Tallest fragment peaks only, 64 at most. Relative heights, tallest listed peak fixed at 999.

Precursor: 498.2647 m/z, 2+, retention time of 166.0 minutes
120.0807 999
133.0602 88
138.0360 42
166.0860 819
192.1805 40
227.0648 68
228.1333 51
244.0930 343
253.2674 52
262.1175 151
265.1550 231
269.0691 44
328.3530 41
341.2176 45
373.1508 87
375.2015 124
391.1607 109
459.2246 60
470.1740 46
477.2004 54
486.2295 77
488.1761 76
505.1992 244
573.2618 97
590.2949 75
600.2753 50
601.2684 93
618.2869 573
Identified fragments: 120.0807 F immonium | 166.0860 y1+ | 618.2869 b5+ | 244.0930 b2+ | 505.1992 b4+ | 265.1550 y2+ | 262.1175 internal-FN | 375.2015 internal-FNL | 391.1607 b3+ | 373.1508 b3-H2O+ | 488.1761 b4-NH3+ | 590.2949 a5+ | 227.0648 b2-NH3+ | 228.1333 internal-NL | 600.2753 b5-H2O+ | 341.2176 internal-NLI
Shortlist:
- DQFNLIVF - firm, 99%
Modifications: none
Precursor error: +2.5 ppm
Share of listed intensity explained: 85%
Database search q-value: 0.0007
Protein match: Inter-alpha-trypsin inhibitor heavy chain H4 (ITIH4, Q14624)
Position in protein: 308-315
Measured neutral mass: 994.515 Da
Order not fixed by the main ion series: D1-Q2

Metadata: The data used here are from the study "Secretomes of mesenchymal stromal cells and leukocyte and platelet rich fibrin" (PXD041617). Taxon: Homo sapiens. Sample conditions: material: L-PRF conditioned medium; extract: conditioned medium, 3 kDa ultrafiltration. The protease here was trypsin. Instrument and fragmentation method: LTQ Orbitrap Elite, HCD.